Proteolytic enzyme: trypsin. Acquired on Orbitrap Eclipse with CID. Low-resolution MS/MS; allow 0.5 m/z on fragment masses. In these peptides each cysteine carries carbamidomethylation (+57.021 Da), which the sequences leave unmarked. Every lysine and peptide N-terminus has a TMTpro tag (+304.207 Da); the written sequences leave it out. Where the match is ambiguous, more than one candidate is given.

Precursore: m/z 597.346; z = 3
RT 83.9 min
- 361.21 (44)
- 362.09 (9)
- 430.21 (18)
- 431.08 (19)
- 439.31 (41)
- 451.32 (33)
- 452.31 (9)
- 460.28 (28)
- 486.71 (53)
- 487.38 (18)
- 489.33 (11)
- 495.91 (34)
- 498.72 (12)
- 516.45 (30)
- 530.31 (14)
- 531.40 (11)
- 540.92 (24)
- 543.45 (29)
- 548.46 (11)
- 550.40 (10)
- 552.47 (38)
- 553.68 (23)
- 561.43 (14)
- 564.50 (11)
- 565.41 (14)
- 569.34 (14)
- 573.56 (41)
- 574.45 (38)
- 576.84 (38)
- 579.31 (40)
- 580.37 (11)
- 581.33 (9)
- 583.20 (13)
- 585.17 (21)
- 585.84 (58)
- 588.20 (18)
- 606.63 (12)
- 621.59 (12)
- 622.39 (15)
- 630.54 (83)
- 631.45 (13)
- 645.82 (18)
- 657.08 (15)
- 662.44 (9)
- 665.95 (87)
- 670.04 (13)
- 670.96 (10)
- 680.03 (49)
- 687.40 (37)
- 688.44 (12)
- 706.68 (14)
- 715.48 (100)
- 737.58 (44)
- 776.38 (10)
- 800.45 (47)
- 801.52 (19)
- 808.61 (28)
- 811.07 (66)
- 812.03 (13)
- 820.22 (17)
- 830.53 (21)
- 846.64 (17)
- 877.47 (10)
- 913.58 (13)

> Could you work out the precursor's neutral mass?
The value is 1789.016 Da, the product of (m/z − 1.00728) and 3.

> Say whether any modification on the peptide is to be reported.
No, none to report.

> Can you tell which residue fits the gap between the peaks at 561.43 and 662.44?
Here the gap is 101.01, a match for threonine (T) with its residue mass of 101.05.

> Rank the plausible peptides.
{"QQTNTLLNLVWR": 0.99}

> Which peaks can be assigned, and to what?
715.48 = b10++, 665.95 = b9++, 800.45 = y6, 361.21 = y2, 552.47 = b7++, 687.40 = y5, 495.91 = b6++, 460.28 = y3, 808.61 = b11++, 801.52 = y6 iso1, 561.43 = b2, 913.58 = y7, 688.44 = y5 iso1, 776.38 = b4, 877.47 = b5, 662.44 = b3, 362.09 = y2 iso1